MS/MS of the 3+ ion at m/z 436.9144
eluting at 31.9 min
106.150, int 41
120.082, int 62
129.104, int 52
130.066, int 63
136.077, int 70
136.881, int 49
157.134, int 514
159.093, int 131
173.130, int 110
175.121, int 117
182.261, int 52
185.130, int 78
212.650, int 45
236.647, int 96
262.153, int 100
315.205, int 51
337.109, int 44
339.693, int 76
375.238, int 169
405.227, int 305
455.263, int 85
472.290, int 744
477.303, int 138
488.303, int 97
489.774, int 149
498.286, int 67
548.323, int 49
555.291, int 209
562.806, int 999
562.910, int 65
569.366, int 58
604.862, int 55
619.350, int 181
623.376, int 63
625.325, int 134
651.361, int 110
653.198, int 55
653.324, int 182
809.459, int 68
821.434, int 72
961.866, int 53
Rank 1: ALFRYWPLSR
Confidence in the match: 99%
Elemental formula: C64H93N17O13
Monoisotopic mass: 1307.7139 Da
Precursor error: +5.7 ppm
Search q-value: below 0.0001
From protein: Signal peptidase I (DEACI_2613, A0A8S0WGJ5)
Protein's organism: Acididesulfobacillus acetoxydans
Measured neutral mass: 1307.721 Da
Ion assignments: y1 +R = 175.121; y2 +S = 262.153; y3 +L = 375.238; y4 +P = 472.290; y4 2+ = 236.647; y6 +YW = 821.434; y8 2+ +FR = 562.806; y9 2+ +L = 619.350; b2 +AL = 185.130; b4 +FR = 488.303; b5 +Y = 651.361; y4-NH3 = 455.263; a2 = 157.134; internal FRYW = 653.324; immonium F = 120.082; immonium Y = 136.077; immonium W = 159.093

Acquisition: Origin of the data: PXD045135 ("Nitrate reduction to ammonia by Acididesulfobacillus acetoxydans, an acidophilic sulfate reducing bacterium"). Source organism: Acididesulfobacillus acetoxydans. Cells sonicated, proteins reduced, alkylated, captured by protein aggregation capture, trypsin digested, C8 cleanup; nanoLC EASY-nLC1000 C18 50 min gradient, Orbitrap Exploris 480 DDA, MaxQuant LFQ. Conditions of this sample: strain: DSM 29876; material: cells; medium: anoxic basal medium with glycerol and yeast extract; time: mid-exponential phase; treatment: sulfate as electron acceptor (20 mM sulfate). The digesting enzyme was trypsin. Tandem mass spectra were obtained on Orbitrap Exploris 480 by means of HCD fragmentation.